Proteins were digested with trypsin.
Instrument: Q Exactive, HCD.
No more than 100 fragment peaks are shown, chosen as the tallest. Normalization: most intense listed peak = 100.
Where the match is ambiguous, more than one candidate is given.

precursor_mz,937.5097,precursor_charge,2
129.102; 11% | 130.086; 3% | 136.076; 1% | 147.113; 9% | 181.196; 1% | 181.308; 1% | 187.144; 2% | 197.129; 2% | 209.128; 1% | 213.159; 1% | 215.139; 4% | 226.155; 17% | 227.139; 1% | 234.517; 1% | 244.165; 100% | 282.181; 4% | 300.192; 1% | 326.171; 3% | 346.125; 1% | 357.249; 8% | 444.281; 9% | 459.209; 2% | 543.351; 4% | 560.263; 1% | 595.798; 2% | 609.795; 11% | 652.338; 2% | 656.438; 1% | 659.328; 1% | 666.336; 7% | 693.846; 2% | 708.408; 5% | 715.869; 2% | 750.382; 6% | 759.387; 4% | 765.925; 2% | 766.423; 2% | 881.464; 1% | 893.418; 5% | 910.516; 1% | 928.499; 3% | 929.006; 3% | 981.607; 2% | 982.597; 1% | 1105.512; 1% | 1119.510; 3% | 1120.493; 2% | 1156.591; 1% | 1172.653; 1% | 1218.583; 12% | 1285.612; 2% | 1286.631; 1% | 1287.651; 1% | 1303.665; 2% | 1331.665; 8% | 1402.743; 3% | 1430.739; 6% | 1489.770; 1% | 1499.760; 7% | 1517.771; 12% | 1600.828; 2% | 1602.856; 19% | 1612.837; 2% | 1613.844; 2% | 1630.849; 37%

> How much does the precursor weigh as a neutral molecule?
1873.005 Da, which is the difference m/z − 1.00728 multiplied by 2.

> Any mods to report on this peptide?
No.

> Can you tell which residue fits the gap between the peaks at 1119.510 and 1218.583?
Gap: 99.073 | Match: valine (V) | Residue mass: 99.068

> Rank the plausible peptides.
  ITEDMFRPEVIVSLPK (0.99)

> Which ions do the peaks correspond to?
147.113,y1
244.165,y2
357.249,y3
444.281,y4
543.351,y5
656.438,y6
981.607,y9
708.408,y12²⁺
765.925,y13²⁺
215.139,b2
459.209,b4
893.418,b7
1119.510,b9
560.263,b9²⁺
1218.583,b10
609.795,b10²⁺
1331.665,b11
666.336,b11²⁺
1430.739,b12
715.869,b12²⁺
1517.771,b13
759.387,b13²⁺
1630.849,b14
129.102,y1-H2O
130.086,y1-NH3
226.155,y2-H2O
227.139,y2-NH3
197.129,b2-H2O
326.171,b3-H2O
1499.760,b13-H2O
750.382,b13-H2O²⁺
1612.837,b14-H2O
187.144,a2
1303.665,a11
1402.743,a12
1489.770,a13
1602.856,a14
928.499,p-H2O²⁺
213.159,internal VI
282.181,internal IVS-H2O
300.192,internal IVS
346.125,internal TED
766.423,y13²⁺ iso1
929.006,p-H2O²⁺ iso1
1613.844,b14-H2O iso1

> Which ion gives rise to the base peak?
At m/z 244.165: y2, corresponding to the last 2 residues (PK), charge 1+.